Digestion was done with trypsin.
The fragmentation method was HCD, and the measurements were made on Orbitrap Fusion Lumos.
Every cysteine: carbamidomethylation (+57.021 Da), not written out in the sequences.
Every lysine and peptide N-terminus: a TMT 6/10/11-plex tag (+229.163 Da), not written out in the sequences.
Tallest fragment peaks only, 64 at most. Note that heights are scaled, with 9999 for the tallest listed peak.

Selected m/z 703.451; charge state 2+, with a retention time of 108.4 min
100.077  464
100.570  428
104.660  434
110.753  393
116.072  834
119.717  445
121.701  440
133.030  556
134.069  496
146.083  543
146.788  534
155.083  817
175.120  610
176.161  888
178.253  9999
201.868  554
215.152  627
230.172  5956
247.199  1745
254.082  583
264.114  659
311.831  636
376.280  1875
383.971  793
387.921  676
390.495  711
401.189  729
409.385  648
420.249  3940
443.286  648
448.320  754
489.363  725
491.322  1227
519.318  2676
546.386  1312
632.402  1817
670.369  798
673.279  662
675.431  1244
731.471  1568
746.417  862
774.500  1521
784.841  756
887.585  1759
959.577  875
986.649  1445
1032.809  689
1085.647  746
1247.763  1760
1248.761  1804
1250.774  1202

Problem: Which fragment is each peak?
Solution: 376.280 = y1 +K, 489.363 = y2 +L, 546.386 = y3 +G, 675.431 = y4 +E, 774.500 = y5 +V, 887.585 = y6 +L, 986.649 = y7 +V, 420.249 = b1 +W(+3.99), 519.318 = b2 +V, 632.402 = b3 +L, 731.471 = b4 +V, 491.322 = a2, 230.172 = cleaved tag

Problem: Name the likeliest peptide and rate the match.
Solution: W(+3.99)VLVEGLK (90%)

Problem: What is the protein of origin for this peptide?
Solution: AMP-dependent synthetase and ligase (Dhaf_3638, B8FQW8), residues 145 to 152.

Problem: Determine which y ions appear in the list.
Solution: y1, y2, y3, y4, y5, y6 and y7.